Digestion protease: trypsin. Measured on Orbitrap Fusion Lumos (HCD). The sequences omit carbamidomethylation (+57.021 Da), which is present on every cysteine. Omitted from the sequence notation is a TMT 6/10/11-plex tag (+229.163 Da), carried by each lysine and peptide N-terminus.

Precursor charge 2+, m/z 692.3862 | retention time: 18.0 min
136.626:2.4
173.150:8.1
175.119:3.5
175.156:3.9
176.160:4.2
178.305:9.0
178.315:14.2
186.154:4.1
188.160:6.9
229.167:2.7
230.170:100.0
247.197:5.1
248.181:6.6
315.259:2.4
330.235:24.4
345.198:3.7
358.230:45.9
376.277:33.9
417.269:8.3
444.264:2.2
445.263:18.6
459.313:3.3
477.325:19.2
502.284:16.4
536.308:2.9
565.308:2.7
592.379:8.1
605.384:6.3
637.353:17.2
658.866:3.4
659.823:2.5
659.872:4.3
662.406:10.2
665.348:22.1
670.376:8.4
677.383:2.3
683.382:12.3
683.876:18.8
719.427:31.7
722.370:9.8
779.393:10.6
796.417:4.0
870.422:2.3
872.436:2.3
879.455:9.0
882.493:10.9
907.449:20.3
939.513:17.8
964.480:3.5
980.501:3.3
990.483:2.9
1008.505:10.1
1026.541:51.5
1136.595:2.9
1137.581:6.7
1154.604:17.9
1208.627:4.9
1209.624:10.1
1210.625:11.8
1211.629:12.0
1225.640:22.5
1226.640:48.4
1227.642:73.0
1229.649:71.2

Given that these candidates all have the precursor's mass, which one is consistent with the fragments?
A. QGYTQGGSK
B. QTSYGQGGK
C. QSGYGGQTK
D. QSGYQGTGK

QSGYGGQTK, choice C.

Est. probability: 99%
Assigned peaks:
| m/z | ion |
|---|---|
| 230.170 | cleaved tag |
| 330.235 | a1 |
| 358.230 | b1 |
| 376.277 | y1 |
| 417.269 | a2 |
| 445.263 | b2 |
| 459.313 | y2-H2O |
| 477.325 | y2 |
| 502.284 | b3 |
| 605.384 | y3 |
| 637.353 | a4 |
| 662.406 | y4 |
| 665.348 | b4 |
| 683.382 | p-H2O^2 |
| 683.876 | p-NH3^2 |
| 719.427 | y5 |
| 722.370 | b5 |
| 779.393 | b6 |
| 879.455 | a7 |
| 882.493 | y6 |
| 907.449 | b7 |
| 939.513 | y7 |
| 980.501 | a8 |
| 990.483 | b8-H2O |
| 1008.505 | b8 |
| 1026.541 | y8 |